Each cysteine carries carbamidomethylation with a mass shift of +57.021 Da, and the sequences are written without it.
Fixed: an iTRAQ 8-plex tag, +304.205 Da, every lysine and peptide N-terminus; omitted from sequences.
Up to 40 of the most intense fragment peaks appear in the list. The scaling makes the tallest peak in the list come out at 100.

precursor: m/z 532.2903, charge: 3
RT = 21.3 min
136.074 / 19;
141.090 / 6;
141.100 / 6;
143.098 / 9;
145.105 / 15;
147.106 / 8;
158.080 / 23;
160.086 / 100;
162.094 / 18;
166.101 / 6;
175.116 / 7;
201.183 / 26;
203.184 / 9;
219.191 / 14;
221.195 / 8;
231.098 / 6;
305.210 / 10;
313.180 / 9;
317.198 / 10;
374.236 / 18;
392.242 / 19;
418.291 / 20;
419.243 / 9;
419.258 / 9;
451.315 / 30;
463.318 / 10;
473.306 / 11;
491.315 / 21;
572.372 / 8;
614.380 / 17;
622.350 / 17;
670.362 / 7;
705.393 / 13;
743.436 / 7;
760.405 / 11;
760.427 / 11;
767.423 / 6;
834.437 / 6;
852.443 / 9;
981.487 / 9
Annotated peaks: y(1) +K 451.315, y(2) +Y 614.380, y(3) +E 743.436, b(1) +S 392.242, b(2) +V 491.315, b(3) +M 622.350, b(5) +TE 852.443, b(6) +E 981.487, b(2)-H2O 473.306, b(4)-H2O 705.393, b(5)-H2O 834.437, a(2) 463.318, imm. Y 136.074, cleaved tag 305.210
Matches:
  SVMTEEYK	99%
Mods: only the fixed ones; Formula: C56[13C]14H115N15[15N]2O22S; Calculated mass: 1593.8534 Da; Bond coverage: 6 of 7; Neutral mass: 1593.849 Da; Stretches of unproven order: T4-E5

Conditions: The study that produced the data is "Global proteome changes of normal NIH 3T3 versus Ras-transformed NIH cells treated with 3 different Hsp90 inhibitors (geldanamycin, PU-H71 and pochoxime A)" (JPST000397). Sample species: Mus musculus. Conditions of this sample: material: cultured fibroblast cells; time: 24 h treatment; medium: DMEM with 10% fetal bovine serum; mixed in run: normal NIH-3T3 and Ras-transformed NIH-3T3 cells treated with vehicle (DMSO), geldanamycin, PU-H71 or pochoxime A. Protease used: trypsin. The data come from TripleTOF 5600.